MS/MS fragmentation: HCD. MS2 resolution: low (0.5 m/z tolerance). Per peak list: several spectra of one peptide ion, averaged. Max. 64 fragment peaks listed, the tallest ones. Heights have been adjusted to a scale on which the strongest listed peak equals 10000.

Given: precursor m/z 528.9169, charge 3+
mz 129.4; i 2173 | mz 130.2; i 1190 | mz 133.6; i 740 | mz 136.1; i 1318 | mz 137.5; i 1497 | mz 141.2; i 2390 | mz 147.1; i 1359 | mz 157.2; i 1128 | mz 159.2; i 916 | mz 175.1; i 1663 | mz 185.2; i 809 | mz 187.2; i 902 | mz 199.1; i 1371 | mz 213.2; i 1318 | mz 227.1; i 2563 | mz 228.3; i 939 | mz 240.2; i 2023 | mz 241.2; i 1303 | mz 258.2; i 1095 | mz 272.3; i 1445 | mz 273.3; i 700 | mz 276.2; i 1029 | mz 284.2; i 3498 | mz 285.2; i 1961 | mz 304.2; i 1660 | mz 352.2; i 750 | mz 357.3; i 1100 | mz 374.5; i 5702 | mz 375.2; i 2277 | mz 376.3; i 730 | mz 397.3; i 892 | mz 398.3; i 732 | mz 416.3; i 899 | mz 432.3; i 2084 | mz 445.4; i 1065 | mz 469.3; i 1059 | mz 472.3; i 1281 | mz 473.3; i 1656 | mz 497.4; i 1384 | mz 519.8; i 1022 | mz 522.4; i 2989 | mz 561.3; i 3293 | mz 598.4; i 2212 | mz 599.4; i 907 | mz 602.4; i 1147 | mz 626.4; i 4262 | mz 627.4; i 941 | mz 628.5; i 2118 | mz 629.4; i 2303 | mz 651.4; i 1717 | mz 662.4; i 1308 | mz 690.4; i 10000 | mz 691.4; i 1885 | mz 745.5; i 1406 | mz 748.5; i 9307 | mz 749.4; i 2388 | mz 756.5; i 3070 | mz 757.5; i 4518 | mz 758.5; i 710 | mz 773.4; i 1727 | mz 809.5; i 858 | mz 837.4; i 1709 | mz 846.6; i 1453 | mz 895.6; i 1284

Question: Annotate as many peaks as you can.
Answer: 690.4 b5, 748.5 y6, 374.5 y6++, 561.3 b4, 522.4 y4, 749.4 y6 isotope, 432.3 b3, 691.4 b5 isotope, 651.4 y5, 837.4 b6, 304.2 b2, 147.1 y1, 662.4 a5, 895.6 y7, 357.3 y3-H2O, 276.2 y2

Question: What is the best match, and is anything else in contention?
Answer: RM(ox)QEEFPEFVEK - confident, 99%

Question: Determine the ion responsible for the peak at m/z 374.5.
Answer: The signal at m/z 374.5 is annotated y6++: the last 6 residues (PEFVEK), charge 2+.

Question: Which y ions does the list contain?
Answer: y1, y2, y4, y5, y6 and y7.